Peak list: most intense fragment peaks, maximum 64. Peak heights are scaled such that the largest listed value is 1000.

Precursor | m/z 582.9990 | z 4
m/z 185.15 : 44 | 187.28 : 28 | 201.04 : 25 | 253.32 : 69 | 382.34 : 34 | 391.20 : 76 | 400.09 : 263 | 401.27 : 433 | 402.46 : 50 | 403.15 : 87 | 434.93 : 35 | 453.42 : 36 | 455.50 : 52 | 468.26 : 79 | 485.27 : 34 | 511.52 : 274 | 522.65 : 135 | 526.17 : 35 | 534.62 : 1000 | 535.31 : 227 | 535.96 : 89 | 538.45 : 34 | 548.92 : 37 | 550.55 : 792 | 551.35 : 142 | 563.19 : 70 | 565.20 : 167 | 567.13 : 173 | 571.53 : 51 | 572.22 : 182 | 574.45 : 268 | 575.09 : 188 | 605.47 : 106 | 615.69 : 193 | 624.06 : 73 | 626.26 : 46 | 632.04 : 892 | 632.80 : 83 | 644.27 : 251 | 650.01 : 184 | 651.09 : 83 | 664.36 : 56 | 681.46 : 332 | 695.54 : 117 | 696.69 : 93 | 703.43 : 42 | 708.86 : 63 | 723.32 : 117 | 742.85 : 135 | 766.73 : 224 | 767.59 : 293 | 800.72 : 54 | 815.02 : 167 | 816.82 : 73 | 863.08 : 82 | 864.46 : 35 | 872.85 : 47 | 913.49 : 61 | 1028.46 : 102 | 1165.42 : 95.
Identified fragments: 401.27 [y3 +PER], 201.04 [y3^2+], 913.49 [y8], 1028.46 [y9 +D], 1165.42 [y10 +H], 632.04 [y11^2+ +P], 767.59 [y13^2+ +RD], 550.55 [y14^3+ +D], 650.01 [y17^3+ +AID], 681.46 [b6], 534.62 [b9^2+ +DRD], 708.86 [b12^2+ +PHD], 766.73 [b13^2+ +D], 511.52 [b13^3+], 815.02 [b14^2+ +P], 605.47 [b16^3+ +NA], 863.08 [b15-H2O^2+], 402.46 [y3 isotope]
Candidate sequences:
- DEHAIDDRDPHDDPNADPER (high, 99%)
Monoisotopic mass: 2327.9639 Da
Error: +1.3 ppm
Bonds covered: 11 of 19
Observed mass: 2327.967 Da
Order not shown by the fragments: D1-H3, A4-D6, R8-D9, N15-A16, P18-R20

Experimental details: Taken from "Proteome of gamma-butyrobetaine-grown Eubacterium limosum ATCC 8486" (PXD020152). Derived from Eubacterium limosum. Cells lysed (RIPA, urea/thiourea), TCA precipitated, reduced, alkylated, trypsin digested; online 2D LC (high-pH C18 in 8 fractions, then low-pH C18) on Orbitrap Fusion, data-dependent MS/MS. Conditions of this sample: strain: ATCC 8486; genome: CP019962.1; material: cells; treatment: gamma-butyrobetaine as growth substrate; dose: 50 mM; medium: defined anaerobic low salt medium. Digestion: trypsin. The data come from Orbitrap Fusion. Low-resolution MS/MS; allow 0.5 m/z on fragment masses.